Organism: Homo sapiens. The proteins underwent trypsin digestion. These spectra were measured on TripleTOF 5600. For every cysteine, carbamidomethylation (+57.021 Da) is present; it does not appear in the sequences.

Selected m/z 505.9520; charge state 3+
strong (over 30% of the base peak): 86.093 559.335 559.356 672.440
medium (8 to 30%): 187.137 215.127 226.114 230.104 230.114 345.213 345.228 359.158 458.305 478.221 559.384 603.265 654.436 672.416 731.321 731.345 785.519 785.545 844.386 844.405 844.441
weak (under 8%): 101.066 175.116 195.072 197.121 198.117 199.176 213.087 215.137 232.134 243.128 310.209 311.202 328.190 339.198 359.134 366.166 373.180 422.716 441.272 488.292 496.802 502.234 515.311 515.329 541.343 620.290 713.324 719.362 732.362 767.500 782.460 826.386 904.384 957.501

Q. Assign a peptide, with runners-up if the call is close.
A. TQEFPQILTLIGR
Match confidence: secure, 99%
Alternatives: n/a

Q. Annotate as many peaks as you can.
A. 559.36 = y5, 672.44 = y6, 458.31 = y4, 731.35 = b6, 785.52 = y7, 359.16 = b3, 230.11 = b2, 345.23 = y3, 654.44 = y6-H2O, 844.41 = b7, 713.32 = b6-H2O, 767.50 = y7-H2O, 957.50 = b8, 175.12 = y1, 213.09 = b2-NH3, 215.14 = int LT, 541.34 = y5-H2O

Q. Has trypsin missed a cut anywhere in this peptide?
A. Zero.

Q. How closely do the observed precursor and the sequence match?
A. -7.6 ppm, based on a calculated m/z of 505.9558.